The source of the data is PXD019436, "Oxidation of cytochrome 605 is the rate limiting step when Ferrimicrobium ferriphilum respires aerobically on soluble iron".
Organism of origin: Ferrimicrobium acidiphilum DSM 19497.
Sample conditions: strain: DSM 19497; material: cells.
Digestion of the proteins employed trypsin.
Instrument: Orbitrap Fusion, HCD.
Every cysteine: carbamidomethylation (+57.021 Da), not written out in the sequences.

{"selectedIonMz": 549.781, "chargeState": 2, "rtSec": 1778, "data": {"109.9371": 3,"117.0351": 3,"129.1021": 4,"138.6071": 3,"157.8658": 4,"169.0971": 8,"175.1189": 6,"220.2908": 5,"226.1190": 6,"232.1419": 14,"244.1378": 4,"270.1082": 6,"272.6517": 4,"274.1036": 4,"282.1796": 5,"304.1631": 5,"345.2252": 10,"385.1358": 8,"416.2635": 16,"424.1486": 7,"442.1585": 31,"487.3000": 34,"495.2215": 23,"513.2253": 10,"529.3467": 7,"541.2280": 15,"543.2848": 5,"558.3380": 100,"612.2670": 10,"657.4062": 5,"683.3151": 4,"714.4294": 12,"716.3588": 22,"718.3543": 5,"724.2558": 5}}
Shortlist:
* [Gln->pyro-Glu]-QGTDGVAAAIGR | near certain
Modifications: cyclisation to pyroglutamate on the N-terminus | Formula: C45H75N15O17 | Theoretical neutral mass: 1097.5465 Da | Share of listed intensity explained: 67% | Cleavages seen: 9 of 11 | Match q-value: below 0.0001 | Source protein: Phosphoglycerate kinase (pgk, A0A0D8FUS2) | Protein positions: 313-324 | Species: Ferrimicrobium acidiphilum | Residues the ladder does not order: Q1-T3
Peak identities: 175.1189 -> y1, 232.1419 -> y2, 345.2252 -> y3, 416.2635 -> y4, 487.3000 -> y5, 558.3380 -> y6, 657.4062 -> y7, 714.4294 -> y8, 270.1082 -> b3, 385.1358 -> b4, 442.1585 -> b5, 541.2280 -> b6, 612.2670 -> b7, 424.1486 -> b5-H2O, 274.1036 -> internal-GTD